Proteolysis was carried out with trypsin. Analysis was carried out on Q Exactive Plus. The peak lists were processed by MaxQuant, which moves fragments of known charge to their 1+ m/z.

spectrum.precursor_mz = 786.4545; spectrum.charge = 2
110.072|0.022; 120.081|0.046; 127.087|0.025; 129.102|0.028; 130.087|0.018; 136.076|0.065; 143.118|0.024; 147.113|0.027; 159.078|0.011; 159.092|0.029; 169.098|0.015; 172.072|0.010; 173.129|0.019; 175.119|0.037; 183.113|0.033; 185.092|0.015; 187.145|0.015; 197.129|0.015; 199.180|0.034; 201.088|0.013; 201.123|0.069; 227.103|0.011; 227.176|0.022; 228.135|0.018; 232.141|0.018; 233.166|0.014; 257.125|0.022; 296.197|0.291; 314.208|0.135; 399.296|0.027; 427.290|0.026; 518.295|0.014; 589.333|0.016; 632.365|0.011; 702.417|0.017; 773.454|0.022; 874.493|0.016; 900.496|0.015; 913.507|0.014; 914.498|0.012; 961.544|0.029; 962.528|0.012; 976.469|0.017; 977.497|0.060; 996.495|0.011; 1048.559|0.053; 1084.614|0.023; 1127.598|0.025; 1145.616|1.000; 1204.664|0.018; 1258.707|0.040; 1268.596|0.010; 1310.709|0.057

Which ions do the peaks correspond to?
175.12: y1+ +R
518.30: y4+ +TLE
589.33: y5+ +A
702.42: y6+ +L
773.45: y7+ +A
874.49: y8+ +T
961.54: y9+ +S
1048.56: y10+ +S
1145.62: y11+ +P
1258.71: y12+ +L
201.12: b2+ +IS
314.21: b3+ +L
427.29: b4+ +L
1127.60: y11-H2O+
183.11: b2-H2O+
296.20: b3-H2O+
173.13: a2+
399.30: a4+
185.09: internal PS
199.18: internal LL-CO
227.18: internal LL

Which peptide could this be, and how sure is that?
ISLLPSSTALATLER (99%)

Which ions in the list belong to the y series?
y1, y4, y5, y6, y7, y8, y9, y10, y11 and y12.